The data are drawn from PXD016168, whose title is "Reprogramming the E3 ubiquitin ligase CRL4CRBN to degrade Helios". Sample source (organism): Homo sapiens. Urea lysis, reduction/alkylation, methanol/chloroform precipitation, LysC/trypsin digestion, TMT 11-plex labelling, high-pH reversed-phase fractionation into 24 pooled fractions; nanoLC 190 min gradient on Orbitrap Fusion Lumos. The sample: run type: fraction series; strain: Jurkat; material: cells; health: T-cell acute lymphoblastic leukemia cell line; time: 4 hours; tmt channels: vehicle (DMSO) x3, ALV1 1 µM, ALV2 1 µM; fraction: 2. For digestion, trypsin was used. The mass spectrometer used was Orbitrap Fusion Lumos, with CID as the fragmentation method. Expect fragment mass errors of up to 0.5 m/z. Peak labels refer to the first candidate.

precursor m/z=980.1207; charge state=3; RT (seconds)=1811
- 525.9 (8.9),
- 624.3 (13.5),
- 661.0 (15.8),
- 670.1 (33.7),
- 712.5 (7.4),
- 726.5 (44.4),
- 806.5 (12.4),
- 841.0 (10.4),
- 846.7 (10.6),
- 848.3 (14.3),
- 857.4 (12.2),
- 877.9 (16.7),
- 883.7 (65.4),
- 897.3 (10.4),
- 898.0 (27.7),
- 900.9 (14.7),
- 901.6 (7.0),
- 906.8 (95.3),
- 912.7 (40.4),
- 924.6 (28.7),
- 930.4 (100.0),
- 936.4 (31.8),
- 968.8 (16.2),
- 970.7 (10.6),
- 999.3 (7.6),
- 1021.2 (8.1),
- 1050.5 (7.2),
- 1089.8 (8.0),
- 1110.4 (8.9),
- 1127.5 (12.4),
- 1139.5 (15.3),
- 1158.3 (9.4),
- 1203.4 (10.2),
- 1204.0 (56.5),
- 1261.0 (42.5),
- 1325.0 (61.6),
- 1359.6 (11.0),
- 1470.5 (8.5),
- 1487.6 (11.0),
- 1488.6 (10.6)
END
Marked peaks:
y9 999.3
y10 +Q 1127.5
y13 +C(+57.02)TV 1487.6
y16++ +SNI 901.6
y21++ 1158.3
b3 +(+229.16)-EHQ 624.3
b7 1050.5
b7++ 525.9
b10++ +SSN 670.1
b11++ +I 726.5
b12++ +C(+57.02) 806.5
b14++ +TV 906.8
b15++ +Q 970.7
b16++ +T 1021.2
b17++ +H 1089.8
b18++ +V 1139.5
b19++ +E 1204.0
b20++ +N 1261.0
b20+++ 841.0
b21++ +Q 1325.0
b21+++ 883.7
b22+++ +S 912.7
y10-NH3 1110.4
y13-NH3 1470.5
b14-H2O++ 897.3
b22-NH3++ or b22-H2O++ 1359.6
y13 M+1 1488.6
Candidates:
* (+229.16)-EHQPDVDSSNIC(+57.02)TVQTHVENQSAN [99%]
Elemental formula: C116[13C]4H189N36[15N]O47S
Protein's organism: Homo sapiens
Peptide ends: one end was not made by the enzyme
Stretches of unproven order: E1-Q3, P4-D7, S9-N10, T13-V14, A23-N24